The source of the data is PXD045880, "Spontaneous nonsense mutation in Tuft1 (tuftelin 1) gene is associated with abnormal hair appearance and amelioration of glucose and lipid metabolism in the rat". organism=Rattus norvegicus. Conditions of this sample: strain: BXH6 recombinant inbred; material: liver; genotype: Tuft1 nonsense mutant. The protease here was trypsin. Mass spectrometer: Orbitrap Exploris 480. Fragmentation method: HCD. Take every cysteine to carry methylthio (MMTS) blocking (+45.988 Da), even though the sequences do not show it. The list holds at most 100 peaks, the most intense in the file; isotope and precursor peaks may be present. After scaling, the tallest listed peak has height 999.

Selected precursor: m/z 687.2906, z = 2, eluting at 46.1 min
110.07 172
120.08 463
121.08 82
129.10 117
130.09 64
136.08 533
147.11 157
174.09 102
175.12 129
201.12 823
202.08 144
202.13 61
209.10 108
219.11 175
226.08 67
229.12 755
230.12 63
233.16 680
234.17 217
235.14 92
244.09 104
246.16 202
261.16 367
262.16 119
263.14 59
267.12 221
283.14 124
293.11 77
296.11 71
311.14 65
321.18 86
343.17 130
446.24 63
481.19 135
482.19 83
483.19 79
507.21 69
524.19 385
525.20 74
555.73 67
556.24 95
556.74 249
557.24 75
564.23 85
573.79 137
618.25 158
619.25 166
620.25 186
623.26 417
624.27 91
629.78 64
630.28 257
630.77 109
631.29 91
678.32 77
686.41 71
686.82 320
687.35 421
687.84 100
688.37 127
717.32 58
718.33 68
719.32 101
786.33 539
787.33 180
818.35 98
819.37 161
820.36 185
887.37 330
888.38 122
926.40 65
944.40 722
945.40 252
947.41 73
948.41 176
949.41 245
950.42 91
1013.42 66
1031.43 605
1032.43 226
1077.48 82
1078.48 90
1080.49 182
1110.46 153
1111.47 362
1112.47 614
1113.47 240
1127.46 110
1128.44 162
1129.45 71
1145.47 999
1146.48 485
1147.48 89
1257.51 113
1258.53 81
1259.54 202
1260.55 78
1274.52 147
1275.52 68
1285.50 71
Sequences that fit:
#1 VENSGTYVCEAR (prob. 0.90)
PTMs: only the fixed ones; Elemental formula: C55H88N16O21S2; Monoisotopic mass: 1372.5751 Da; Mass error: -6.2 ppm; Share of listed intensity explained: 48%; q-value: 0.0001; From protein: Titin (Ttn, A0A8I5ZUN3); Organism: Rattus norvegicus; Order taken from the database: C9-E10
Interpreted peaks:
1145.47,y10
201.12,a2
229.12,b2
944.40,y8
1031.43,y9
786.33,y6
136.08,immonium Y
1146.48,y10 isotope
623.26,y5
524.19,y4
887.37,y7
945.40,y8 isotope
1032.43,y9 isotope
246.16,y2
787.33,y6 isotope
1128.44,b10
1274.52,y11
202.08,int NS
175.12,y1
888.38,y7 isotope
1127.46,y10-H2O
244.09,int EN
174.09,int NS-CO
235.14,int YV-CO
624.27,y5 isotope
1147.48,y10 2nd isotope
564.23,y10-H2O^2
1129.45,b10 isotope
507.21,y9-H2O^2
1275.52,y11 isotope
226.08,int EN-H2O
1013.42,y9-H2O
230.12,b2 isotope
202.13,a2 isotope
263.14,int YV